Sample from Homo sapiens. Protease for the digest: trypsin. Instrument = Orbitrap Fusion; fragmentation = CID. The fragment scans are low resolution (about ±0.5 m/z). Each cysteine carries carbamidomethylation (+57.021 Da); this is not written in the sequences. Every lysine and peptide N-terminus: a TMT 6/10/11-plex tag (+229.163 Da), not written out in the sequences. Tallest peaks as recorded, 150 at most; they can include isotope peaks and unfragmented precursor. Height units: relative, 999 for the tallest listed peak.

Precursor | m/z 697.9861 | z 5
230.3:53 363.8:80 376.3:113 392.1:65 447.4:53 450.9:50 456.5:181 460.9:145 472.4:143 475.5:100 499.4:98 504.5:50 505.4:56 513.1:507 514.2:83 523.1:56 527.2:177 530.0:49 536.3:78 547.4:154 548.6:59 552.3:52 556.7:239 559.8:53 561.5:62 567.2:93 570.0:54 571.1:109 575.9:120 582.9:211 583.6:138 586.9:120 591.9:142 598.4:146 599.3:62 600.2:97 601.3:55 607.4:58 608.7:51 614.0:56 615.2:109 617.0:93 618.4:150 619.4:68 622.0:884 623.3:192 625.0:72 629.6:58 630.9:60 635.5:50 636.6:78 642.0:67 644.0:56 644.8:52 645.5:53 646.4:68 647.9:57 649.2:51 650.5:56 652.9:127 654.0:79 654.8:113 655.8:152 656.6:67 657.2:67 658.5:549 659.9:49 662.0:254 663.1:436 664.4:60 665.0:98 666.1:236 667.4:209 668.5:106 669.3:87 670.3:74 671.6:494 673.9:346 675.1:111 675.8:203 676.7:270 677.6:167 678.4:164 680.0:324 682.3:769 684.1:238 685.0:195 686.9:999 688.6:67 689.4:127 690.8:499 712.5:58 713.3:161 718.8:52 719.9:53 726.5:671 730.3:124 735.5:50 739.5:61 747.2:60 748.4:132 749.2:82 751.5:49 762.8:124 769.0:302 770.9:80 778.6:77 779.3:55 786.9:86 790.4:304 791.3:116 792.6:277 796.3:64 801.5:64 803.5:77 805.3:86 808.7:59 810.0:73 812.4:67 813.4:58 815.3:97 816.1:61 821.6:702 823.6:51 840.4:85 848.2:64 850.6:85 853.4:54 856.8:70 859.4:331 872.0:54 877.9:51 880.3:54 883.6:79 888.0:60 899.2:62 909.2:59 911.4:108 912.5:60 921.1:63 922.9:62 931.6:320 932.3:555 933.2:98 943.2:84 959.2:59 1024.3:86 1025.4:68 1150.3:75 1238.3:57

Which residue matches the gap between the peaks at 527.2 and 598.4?
Gap: 71.2 | Match: alanine (A) | Residue mass: 71.0

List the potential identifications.
ILAAQGQLSAQGGAQPSVEAPAAPRPTATQLTR
Confidence in the match: 99%

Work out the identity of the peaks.
b2 or b7 2+ at 456.5 | a3 or y4-H2O at 499.4 | b8 2+ at 513.1 | b3 at 527.2 | y10 2+ at 571.1 | b4 at 598.4 | b4 M+1 at 599.3 | y5 at 618.4 | y5 M+1 at 619.4 | y18 3+ at 622.0 | y6 at 689.4 | b5 at 726.5 | y23 3+ at 769.0 | y7 at 790.4 | y7 M+1 at 791.3 | y24 3+ at 792.6 | y25 3+ at 821.6 | y16 2+ at 840.4 | y26 3+ at 859.4 | b7 at 911.4 | b7 M+1 at 912.5 | y18 2+ at 932.3

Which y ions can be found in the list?
y5, y6, y7, y10, y16, y18, y23, y24, y25 and y26.

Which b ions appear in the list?
b3, b4, b5, b7 and b8.

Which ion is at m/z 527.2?
That peak, m/z 527.2, is b3: the first 3 residues (ILA), charge 1+.

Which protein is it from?
Mitochondrial glutamate carrier 1 (SLC25A22, Q9H936), residues 143 to 175.